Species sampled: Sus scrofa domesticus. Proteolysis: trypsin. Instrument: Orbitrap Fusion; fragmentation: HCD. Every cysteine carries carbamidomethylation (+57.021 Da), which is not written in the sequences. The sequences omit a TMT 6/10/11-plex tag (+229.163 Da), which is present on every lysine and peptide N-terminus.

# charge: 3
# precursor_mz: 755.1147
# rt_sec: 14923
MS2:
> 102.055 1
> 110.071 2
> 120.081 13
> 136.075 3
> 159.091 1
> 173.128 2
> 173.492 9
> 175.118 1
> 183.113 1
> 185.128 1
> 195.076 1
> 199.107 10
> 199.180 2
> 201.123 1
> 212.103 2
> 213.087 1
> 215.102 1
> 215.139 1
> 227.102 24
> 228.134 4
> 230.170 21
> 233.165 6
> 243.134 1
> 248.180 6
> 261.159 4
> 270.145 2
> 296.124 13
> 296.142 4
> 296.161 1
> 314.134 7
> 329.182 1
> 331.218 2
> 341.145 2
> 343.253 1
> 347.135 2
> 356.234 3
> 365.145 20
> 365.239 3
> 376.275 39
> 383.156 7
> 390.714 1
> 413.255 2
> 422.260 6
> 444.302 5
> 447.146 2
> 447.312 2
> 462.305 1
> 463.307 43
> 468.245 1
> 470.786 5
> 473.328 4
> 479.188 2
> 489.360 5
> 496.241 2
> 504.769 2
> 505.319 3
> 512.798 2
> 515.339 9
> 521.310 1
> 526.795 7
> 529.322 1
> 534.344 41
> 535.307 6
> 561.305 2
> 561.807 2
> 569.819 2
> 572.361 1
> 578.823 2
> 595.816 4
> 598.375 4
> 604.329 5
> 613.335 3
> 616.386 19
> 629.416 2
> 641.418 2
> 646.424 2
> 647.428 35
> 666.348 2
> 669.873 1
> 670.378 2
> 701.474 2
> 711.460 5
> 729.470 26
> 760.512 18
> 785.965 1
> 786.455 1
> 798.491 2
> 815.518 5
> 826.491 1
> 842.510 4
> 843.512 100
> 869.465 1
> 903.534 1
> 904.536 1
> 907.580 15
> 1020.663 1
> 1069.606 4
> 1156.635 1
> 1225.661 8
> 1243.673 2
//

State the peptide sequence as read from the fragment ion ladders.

The precursor is at m/z 755.1147, its charge is 3+, and its neutral mass is 2262.322 Da.

Starting from water plus a proton (19.018), the y series reads from the C-terminus:
y1 376.275: +357.257 = K(+229.16)
y2 463.307: +87.032 = S
y3 534.344: +71.037 = A
y4 647.428: +113.084 = L/I
y5 760.512: +113.084 = L/I
y6 907.580: +147.068 = F
y7 1020.663: +113.083 = L/I
Whole peptide (MH+) minus the last y ion: 1242.67 = a stretch of undetermined residues

b ions, from the N-terminus, starting at a proton (1.007):
b1 331.218: +330.211 = T with the terminal +229.16
b2 444.302: +113.084 = L/I
b3 515.339: +71.037 = A
b4 616.386: +101.047 = T
b5 729.470: +113.084 = L/I
b6 843.512: +114.042 = N
b8 1069.606: +226.094 = possibly E + P (order not shown)
b9 1156.635: +87.029 = S
b10 1243.673: +87.038 = S

Combined: TLATLN[gap 226.094]SSLFLLASK. These steps give only the mass of each gap. L = Leu or Ile.

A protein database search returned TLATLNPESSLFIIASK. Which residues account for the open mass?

PE weighs 226.095, for the gap of 226.094.
Calculated mass 2262.324 Da; observed 2262.322 Da.

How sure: 99%
Fragment matches:
102.055 → imm(E)
120.081 → imm(F)
173.128 → internal SL-CO
183.113 → internal SL-H2O
185.128 → internal LA
199.107 → internal PE-CO
201.123 → internal SL
212.103 → internal NP
215.139 → internal TL
227.102 → internal PE
228.134 → internal LN
230.170 → whole tag
233.165 → internal LF-CO
261.159 → internal LF
296.124 → internal PES-H2O
314.134 → internal PES
329.182 → internal TLN
331.218 → b1
341.145 → internal NPE
376.275 → y1
444.302 → b2
463.307 → y2
515.339 → b3
534.344 → y3
598.375 → b4-H2O
616.386 → b4
629.416 → y4-H2O
647.428 → y4
701.474 → a5
711.460 → b5-H2O
729.470 → b5
760.512 → y5
815.518 → a6
826.491 → b6-NH3
843.512 → b6
907.580 → y6
1020.663 → y7
1069.606 → b8
1156.635 → b9
1225.661 → b10-H2O
1243.673 → b10